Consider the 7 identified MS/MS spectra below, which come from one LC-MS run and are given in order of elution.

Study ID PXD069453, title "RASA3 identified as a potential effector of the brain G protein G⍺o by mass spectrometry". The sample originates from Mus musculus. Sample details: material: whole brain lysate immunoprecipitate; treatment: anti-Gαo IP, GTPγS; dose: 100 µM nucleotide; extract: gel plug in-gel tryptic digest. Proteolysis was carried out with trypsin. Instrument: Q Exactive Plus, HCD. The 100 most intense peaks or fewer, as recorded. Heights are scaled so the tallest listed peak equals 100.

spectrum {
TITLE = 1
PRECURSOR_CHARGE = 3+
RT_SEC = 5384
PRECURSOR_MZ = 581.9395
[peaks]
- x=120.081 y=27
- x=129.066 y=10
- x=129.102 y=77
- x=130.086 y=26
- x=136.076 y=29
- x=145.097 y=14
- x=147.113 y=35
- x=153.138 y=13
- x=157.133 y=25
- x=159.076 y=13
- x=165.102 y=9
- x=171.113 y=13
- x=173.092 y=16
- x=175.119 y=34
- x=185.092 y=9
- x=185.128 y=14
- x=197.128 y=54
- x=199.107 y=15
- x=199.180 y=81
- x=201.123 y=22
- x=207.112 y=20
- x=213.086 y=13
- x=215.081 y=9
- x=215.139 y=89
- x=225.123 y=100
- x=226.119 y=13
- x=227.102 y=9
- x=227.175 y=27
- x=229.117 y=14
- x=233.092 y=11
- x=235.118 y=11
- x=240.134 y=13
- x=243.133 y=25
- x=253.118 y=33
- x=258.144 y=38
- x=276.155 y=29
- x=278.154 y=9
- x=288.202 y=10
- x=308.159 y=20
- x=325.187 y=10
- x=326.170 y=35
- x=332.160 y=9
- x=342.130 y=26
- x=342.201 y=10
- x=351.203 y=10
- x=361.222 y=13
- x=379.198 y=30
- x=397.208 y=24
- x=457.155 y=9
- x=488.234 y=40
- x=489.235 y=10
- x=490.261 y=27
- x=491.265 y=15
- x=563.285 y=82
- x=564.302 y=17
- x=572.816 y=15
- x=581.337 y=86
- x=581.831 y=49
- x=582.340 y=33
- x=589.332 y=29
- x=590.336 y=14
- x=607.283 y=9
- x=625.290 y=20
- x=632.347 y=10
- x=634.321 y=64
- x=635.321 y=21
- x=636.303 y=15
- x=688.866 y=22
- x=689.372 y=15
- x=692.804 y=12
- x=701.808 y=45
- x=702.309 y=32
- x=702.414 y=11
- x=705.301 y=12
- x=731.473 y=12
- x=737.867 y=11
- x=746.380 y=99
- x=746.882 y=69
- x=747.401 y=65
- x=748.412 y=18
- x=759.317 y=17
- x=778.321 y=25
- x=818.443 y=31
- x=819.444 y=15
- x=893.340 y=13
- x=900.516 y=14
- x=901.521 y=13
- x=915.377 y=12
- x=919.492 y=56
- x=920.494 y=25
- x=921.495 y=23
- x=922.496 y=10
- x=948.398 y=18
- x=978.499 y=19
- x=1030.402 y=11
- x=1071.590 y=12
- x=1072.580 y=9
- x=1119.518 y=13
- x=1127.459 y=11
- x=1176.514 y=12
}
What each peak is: y(1)+ +K at 147.113; y(2)+ +E at 276.155; y(4)+ +PD at 488.234; y(5)+ +H at 625.290; y(10)+ at 1176.514; y(12)++ +PE at 701.808; y(13)++ +D at 759.317; b(2)+ +LL at 227.175; b(3)+ +D at 342.201; b(6)+ +PED[Cation:Na] at 705.301; b(10)+ at 1119.518; y(1)-H2O+ at 129.102; y(1)-NH3+ at 130.086; y(2)-H2O+ at 258.144; y(5)-H2O+ at 607.283; y(12)-H2O++ at 692.804; a(2)+ at 199.180; y(4)+ isotope at 489.235; y(12)++ isotope at 702.309
Possible sequences:
#1 LLDPEDISVDHPDEK and a sodium ion in place of a proton (+21.982 Da), position not fixed by the fragments [90%]
Species: Mus musculus

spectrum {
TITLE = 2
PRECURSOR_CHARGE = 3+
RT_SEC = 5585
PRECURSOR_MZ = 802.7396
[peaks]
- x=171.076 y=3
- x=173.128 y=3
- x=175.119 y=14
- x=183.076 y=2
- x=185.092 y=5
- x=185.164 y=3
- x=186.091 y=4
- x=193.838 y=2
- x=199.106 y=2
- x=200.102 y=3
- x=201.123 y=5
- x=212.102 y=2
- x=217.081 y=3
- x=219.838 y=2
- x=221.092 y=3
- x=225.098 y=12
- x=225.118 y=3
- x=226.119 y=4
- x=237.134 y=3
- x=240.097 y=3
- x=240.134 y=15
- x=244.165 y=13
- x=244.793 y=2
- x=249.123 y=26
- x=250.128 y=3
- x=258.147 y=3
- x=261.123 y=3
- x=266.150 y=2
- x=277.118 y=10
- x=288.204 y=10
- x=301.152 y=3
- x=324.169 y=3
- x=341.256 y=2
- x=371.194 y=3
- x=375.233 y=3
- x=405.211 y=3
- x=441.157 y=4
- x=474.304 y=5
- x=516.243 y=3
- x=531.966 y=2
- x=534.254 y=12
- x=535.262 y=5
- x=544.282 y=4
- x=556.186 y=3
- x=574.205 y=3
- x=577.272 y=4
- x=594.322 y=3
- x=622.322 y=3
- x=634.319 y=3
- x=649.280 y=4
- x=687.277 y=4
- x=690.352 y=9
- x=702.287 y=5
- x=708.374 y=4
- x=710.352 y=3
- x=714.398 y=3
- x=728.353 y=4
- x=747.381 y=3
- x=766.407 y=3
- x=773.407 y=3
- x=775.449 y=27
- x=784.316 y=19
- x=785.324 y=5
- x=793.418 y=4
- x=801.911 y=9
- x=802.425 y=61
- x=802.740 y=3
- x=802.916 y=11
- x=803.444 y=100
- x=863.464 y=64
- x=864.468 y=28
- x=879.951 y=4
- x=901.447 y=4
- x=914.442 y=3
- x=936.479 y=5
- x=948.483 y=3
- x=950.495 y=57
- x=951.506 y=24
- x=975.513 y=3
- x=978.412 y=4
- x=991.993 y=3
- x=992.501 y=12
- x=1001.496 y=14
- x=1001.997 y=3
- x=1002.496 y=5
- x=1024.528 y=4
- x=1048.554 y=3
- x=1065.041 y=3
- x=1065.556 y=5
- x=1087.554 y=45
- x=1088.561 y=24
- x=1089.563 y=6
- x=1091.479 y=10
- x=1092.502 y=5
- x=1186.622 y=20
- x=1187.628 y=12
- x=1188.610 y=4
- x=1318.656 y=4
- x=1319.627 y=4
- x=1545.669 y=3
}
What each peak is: y(1)+ +R at 175.119; y(2)+ +I at 288.204; y(3)+ +S at 375.233; y(4)+ +V at 474.304; y(6)+ +YE at 766.407; y(7)+ +P at 863.464; y(8)+ +S at 950.495; y(9)+ +H at 1087.554; y(9)++ at 544.282; y(10)+ +V at 1186.622; y(12)++ +IK at 714.398; y(16)++ at 936.479; y(18)++ +KE at 1065.041; b(2)+ +FE at 277.118; b(3)+ +K at 405.211; b(4)+ +E at 534.254; b(5)+ +D at 649.280; b(8)+ +VDD at 978.412; b(9)+ +I at 1091.479; b(11)+ +KV at 1318.656; b(12)++ +H at 728.353; y(17)-H2O++ at 991.993; y(17)-NH3++ at 992.501; b(4)-H2O+ at 516.243; a(2)+ at 249.123; SI-CO internal at 173.128; SP internal at 185.092; SI internal at 201.123; HS internal at 225.098; VH internal at 237.134; PY internal at 261.123; VHS internal at 324.169; IKV internal at 341.256; a(2)+ isotope at 250.128; b(4)+ isotope at 535.262; y(7)+ isotope at 864.468; y(8)+ isotope at 951.506; y(9)+ isotope at 1088.561; y(9)+ 2nd isotope at 1089.563; y(10)+ isotope at 1187.628
Possible sequences:
#1 FEKEDVDDIKVHSPYEVSIR via the M+1 peak [99%]
Explained intensity: 51%
Species: Mus musculus

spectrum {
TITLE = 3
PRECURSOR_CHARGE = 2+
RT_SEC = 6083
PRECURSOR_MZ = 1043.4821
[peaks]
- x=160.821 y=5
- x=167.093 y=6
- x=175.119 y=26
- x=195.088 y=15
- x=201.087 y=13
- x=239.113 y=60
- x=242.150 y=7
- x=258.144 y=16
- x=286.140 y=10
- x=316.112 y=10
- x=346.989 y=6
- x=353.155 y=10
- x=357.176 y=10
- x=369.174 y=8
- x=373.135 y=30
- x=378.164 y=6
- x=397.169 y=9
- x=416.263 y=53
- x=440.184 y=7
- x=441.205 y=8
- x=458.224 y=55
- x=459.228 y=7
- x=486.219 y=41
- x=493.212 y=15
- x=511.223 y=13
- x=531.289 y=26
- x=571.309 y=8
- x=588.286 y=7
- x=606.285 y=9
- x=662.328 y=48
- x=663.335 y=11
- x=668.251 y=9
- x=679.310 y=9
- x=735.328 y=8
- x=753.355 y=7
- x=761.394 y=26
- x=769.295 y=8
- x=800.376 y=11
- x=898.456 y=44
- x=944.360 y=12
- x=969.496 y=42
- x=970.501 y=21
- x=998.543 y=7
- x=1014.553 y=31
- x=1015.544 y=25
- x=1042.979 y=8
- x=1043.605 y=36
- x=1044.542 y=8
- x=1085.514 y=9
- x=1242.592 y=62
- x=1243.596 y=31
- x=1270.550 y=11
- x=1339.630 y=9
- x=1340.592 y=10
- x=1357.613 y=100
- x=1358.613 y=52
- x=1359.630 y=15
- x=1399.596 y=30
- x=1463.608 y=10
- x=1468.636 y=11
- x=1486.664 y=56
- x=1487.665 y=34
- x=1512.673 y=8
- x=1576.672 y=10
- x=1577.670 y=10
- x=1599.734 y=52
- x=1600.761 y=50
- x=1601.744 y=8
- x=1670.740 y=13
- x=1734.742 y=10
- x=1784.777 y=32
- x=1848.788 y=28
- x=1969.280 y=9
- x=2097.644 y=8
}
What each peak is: y(1)+ +R at 175.119; y(3)+ +LQ at 416.263; y(4)+ +D at 531.289; y(5)+ +M at 662.328; y(6)+ +V at 761.394; y(7)+ +H at 898.456; y(8)+ +A at 969.496; y(11)+ +GTD at 1242.592; y(12)+ +N[Deamidated] at 1357.613; y(12)++ at 679.310; y(13)+ +E at 1486.664; y(14)+ +L at 1599.734; y(14)++ at 800.376; b(2)+ +AE at 201.087; b(3)+ +D at 316.112; b(4)+ +G at 373.135; b(5)+ +I at 486.219; y(12)-NH3+ at 1340.592; y(13)-H2O+ at 1468.636; y(13)-NH3++ at 735.328; a(5)+ at 458.224; p++ at 1042.979; LQ internal at 242.150; DGI internal at 286.140; DLQ internal at 357.176; VMDL internal at 459.228; y(5)+ isotope at 663.335; y(8)+ isotope at 970.501; y(11)+ isotope at 1243.596; y(12)+ isotope at 1358.613; y(13)+ isotope at 1487.665
Possible sequences:
#1 AEDGILEN[Deamidated]GTDAHVMDLQR via the M+1 peak [90%]
Explained intensity: 60%

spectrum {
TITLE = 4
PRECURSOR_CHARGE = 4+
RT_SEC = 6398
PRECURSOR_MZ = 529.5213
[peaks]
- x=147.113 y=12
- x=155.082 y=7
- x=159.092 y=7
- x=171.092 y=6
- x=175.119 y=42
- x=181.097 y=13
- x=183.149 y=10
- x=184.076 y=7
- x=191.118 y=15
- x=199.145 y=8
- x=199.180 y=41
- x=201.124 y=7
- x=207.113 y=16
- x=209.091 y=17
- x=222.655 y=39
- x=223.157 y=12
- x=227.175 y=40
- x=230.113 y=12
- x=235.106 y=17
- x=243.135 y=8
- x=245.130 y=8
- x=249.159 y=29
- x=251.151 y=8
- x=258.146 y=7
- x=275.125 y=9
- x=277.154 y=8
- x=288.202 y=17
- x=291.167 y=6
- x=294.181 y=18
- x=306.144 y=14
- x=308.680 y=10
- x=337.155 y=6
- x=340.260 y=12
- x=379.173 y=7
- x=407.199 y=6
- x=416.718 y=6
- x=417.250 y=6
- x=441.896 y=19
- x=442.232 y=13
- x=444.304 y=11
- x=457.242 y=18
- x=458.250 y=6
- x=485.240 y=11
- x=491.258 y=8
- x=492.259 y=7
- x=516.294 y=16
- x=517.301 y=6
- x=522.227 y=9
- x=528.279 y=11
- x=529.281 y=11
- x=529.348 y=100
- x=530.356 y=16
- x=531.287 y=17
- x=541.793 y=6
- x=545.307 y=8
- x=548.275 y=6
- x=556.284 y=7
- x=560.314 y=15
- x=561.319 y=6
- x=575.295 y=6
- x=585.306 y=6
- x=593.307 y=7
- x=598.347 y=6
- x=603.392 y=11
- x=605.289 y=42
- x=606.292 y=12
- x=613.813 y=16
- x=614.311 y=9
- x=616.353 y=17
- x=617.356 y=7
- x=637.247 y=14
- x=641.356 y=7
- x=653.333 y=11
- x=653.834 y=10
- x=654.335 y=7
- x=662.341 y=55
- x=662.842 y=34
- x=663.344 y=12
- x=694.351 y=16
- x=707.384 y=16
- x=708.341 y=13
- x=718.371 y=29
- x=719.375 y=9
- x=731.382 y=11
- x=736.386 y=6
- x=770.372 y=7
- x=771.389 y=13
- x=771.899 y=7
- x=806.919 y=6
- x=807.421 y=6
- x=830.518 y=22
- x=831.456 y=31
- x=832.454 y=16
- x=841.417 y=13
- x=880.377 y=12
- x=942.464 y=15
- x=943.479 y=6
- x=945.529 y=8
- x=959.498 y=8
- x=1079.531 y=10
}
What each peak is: y(1)+ +R at 175.119; y(3)+ +LR at 444.304; y(3)++ at 222.655; y(5)+ +GD at 616.353; y(5)++ at 308.680; y(6)+ +N[Deamidated] at 731.382; y(7)++ +T at 416.718; y(9)++ +HL at 541.793; y(10)++ +S at 585.306; y(11)++ +G at 613.813; y(12)++ +P at 662.341; y(12)+++ at 441.896; y(14)++ +AF at 771.389; y(15)++ +A at 806.919; y(5)-H2O+ at 598.347; y(12)-H2O++ at 653.333; b(2)-H2O+ at 209.091; b(4)-H2O+ at 485.240; b(5)-H2O+ at 556.284; b(15)-NH3++ at 770.372; YAA internal at 306.144; PGSH internal at 379.173; PGSHL internal at 492.259; PGSHLT internal at 593.307; y(3)++ isotope at 223.157; y(12)+++ isotope at 442.232; y(11)++ isotope at 614.311; y(5)+ isotope at 617.356; y(12)-H2O++ isotope at 653.834; y(12)-H2O++ 2nd isotope at 654.335; y(12)++ isotope at 662.842; y(12)++ 2nd isotope at 663.344; y(15)++ isotope at 807.421
Possible sequences:
#1 EPLYAAFPGSHLTN[Deamidated]GDLRR [99%]
Precursor mass error: +0.8 ppm
Explained intensity: 33%
Species: Mus musculus

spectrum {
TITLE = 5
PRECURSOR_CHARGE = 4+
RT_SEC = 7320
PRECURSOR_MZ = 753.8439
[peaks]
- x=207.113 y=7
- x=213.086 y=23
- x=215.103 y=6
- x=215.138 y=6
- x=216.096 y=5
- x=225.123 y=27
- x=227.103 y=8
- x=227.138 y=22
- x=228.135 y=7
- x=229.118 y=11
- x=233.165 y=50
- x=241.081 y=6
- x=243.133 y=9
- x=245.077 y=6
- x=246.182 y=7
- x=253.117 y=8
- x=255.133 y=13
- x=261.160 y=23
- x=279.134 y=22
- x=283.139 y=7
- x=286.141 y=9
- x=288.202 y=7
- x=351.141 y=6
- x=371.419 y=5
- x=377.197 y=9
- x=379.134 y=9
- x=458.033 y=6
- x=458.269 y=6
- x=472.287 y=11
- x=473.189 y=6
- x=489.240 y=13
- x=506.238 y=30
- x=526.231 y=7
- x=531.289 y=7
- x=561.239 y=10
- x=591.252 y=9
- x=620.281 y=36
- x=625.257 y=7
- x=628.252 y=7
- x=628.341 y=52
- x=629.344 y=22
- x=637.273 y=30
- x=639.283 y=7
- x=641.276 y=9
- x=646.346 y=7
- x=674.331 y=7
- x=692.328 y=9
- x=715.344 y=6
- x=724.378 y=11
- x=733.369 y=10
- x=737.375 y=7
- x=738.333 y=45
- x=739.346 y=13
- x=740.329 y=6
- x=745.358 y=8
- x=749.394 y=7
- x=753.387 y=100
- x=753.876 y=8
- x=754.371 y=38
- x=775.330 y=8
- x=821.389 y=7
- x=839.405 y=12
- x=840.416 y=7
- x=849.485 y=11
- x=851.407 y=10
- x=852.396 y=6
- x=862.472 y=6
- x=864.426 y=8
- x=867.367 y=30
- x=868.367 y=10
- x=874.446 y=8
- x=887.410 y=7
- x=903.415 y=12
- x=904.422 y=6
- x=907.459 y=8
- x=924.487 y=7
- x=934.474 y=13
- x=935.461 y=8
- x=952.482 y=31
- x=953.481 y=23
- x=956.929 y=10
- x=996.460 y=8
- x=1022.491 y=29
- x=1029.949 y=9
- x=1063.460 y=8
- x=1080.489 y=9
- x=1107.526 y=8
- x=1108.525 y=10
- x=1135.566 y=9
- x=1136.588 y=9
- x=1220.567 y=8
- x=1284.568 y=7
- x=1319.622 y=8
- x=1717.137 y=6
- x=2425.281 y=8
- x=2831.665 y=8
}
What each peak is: y(4)+ at 489.240; y(5)+ +M at 620.281; y(6)+ +L at 733.369; y(9)+ +PNY at 1107.526; y(16)++ at 956.929; b(2)+ +EL at 243.133; b(4)+ +DD at 473.189; y(6)-H2O+ at 715.344; b(2)-H2O+ at 225.123; a(2)+ at 215.138; y(9)+ isotope at 1108.525
Possible sequences:
#1 ELDDISLTPDPEPTHEDPNYLMANER via the M+1 peak [90%]
Explained intensity: 11%

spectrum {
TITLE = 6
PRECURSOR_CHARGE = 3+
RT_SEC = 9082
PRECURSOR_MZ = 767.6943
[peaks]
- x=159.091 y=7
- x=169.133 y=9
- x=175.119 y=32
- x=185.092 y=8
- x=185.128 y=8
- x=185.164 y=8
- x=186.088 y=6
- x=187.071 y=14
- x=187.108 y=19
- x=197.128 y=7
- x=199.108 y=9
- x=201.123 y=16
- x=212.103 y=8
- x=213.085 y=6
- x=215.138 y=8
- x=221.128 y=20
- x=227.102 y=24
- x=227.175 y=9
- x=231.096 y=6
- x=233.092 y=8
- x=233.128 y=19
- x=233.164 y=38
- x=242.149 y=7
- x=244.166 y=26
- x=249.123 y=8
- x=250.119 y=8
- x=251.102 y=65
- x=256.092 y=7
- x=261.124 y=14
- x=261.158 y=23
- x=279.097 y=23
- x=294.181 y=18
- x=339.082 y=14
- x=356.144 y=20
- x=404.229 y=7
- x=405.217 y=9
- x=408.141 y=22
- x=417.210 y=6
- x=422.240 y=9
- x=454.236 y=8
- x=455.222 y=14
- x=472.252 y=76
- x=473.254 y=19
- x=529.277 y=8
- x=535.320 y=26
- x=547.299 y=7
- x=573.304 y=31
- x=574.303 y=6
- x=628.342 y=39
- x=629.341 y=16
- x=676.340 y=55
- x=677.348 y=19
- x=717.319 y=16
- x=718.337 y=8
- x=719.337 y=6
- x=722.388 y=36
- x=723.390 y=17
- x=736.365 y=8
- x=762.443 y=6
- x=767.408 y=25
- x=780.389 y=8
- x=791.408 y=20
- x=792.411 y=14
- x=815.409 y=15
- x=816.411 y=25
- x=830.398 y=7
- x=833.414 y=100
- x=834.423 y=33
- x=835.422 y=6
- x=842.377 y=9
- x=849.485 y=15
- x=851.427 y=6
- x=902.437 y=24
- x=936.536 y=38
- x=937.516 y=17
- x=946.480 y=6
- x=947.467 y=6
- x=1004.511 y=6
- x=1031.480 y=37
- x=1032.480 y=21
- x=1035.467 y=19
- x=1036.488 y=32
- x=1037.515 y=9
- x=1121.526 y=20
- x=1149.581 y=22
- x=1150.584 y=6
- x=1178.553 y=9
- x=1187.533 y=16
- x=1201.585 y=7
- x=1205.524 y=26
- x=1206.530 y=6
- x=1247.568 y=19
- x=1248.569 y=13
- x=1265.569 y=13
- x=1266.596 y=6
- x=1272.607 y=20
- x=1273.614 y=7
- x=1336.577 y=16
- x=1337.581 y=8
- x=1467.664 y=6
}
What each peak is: y(2)+ +NK at 261.158; y(4)+ +PN at 472.252; y(5)+ +T at 573.304; y(6)+ +Y at 736.365; y(7)+ +P at 833.414; y(7)++ at 417.210; b(2)+ +DY at 279.097; b(3)+ +E at 408.141; b(8)+ at 1035.467; b(12)+ at 1467.664; y(4)-NH3+ at 455.222; y(7)-H2O+ at 815.409; y(14)-NH3++ at 816.411; b(10)-H2O+ at 1205.524; b(11)-H2O+ at 1336.577; a(2)+ at 251.102; y(4)+ isotope at 473.254; y(5)+ isotope at 574.303; y(7)+ isotope at 834.423; y(7)+ 2nd isotope at 835.422; b(10)-H2O+ isotope at 1206.530; b(11)-H2O+ isotope at 1337.581
Possible sequences:
#1 DYEIMFHVSTMLPYTPNNK via the M+1 peak [99%]
Explained intensity: 32%
Species: Mus musculus

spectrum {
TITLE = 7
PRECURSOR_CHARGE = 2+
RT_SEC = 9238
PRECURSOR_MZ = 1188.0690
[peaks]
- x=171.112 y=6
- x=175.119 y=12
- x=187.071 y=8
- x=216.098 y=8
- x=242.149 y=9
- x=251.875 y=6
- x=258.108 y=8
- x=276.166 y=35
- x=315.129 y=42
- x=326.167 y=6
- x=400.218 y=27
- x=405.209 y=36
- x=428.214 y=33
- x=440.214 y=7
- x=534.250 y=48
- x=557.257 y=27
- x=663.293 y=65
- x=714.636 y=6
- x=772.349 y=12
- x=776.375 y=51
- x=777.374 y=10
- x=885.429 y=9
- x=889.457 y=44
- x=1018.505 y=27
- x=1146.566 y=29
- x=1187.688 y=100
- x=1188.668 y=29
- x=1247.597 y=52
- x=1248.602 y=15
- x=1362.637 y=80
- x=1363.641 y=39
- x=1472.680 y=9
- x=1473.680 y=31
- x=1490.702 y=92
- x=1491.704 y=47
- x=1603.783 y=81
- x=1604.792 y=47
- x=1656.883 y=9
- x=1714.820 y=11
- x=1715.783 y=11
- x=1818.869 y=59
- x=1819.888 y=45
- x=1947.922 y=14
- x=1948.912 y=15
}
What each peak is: y(1)+ +R at 175.119; y(2)+ +T at 276.166; y(3)+ +E at 405.209; y(4)+ +E at 534.250; y(5)+ +Q[Deamidated] at 663.293; y(6)+ +L at 776.375; y(7)+ +L at 889.457; y(8)+ +E at 1018.505; y(9)+ +Q at 1146.566; y(10)+ +T at 1247.597; y(11)+ +D at 1362.637; y(12)+ +Q at 1490.702; y(13)+ +L at 1603.783; y(15)+ +SQ at 1818.869; y(16)+ +E at 1947.922; b(2)+ +DA at 187.071; b(3)+ +A at 258.108; b(4)+ +G at 315.129; b(5)+ +L at 428.214; b(6)+ +E at 557.257; b(8)+ +SQ at 772.349; b(9)+ +L at 885.429; y(12)-H2O+ at 1472.680; y(12)-NH3+ at 1473.680; y(14)-NH3+ at 1714.820; a(5)+ at 400.218; GL internal at 171.112; SQ internal at 216.098; QL internal at 242.149; y(6)+ isotope at 777.374; y(10)+ isotope at 1248.602; y(11)+ isotope at 1363.641; y(12)+ isotope at 1491.704; y(13)+ isotope at 1604.792; y(16)+ isotope at 1948.912
Possible sequences:
#1 DAAGLESQLQDTQELLQ[Deamidated]EETR [99%]
Precursor mass error: +4.1 ppm
Explained intensity: 84%
Species: Mus musculus